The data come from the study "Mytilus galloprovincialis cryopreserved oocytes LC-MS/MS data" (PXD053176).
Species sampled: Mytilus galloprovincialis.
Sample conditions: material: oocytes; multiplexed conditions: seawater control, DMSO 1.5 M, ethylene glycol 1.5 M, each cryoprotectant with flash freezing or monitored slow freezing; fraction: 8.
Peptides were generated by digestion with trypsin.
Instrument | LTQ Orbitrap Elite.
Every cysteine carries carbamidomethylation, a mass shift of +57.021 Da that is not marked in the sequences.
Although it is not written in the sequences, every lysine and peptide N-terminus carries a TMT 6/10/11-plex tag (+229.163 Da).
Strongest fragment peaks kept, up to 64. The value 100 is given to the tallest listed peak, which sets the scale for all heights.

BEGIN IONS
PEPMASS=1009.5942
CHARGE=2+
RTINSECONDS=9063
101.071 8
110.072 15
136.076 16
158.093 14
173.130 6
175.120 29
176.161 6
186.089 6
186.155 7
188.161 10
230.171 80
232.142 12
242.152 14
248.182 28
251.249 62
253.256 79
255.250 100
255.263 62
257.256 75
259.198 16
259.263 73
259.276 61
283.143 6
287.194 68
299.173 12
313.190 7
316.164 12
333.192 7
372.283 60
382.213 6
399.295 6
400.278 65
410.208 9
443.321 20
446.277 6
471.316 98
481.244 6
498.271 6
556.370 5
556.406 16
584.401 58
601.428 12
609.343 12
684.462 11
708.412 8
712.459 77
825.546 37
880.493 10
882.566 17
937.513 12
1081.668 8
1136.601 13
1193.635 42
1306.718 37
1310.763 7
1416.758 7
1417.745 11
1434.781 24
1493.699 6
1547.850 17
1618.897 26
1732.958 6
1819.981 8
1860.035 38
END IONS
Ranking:
1. GIALQLGQAGATVYITGR 99%
PTMs: only the fixed ones
Chemical formula: C87[13C]4H153N24[15N]O26
Theoretical neutral mass: 2017.1523 Da
Error: +10.7 ppm
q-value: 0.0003
Protein match: Dehydrogenase/reductase SDR family member 1 (MGAL_10B080581, A0A8B6BVJ9)
Species: Mytilus galloprovincialis
Order not fixed by the main ion series: Q8-A9, A11-T12
Assignments: [(101.07, "Imm-Q"), (136.08, "Imm-Y"), (158.09, "y1-NH3"), (175.12, "y1"), (186.09, "GQ internal"), (230.17, "intact tag"), (232.14, "y2"), (242.15, "LQ internal"), (259.20, "a1"), (287.19, "b1"), (299.17, "QLG internal"), (313.19, "ALQ internal"), (316.16, "y3-NH3"), (333.19, "y3"), (372.28, "a2"), (400.28, "b2"), (443.32, "a3"), (446.28, "y4"), (471.32, "b3"), (556.41, "a4"), (584.40, "b4"), (609.34, "y5"), (684.46, "a5"), (708.41, "y6"), (712.46, "b5"), (825.55, "b6"), (880.49, "y8"), (882.57, "b7"), (937.51, "y9"), (1081.67, "b9"), (1193.64, "y12"), (1306.72, "y13"), (1310.76, "b12"), (1416.76, "y14-H2O"), (1417.75, "y14-NH3"), (1434.78, "y14"), (1547.85, "y15"), (1618.90, "y16")]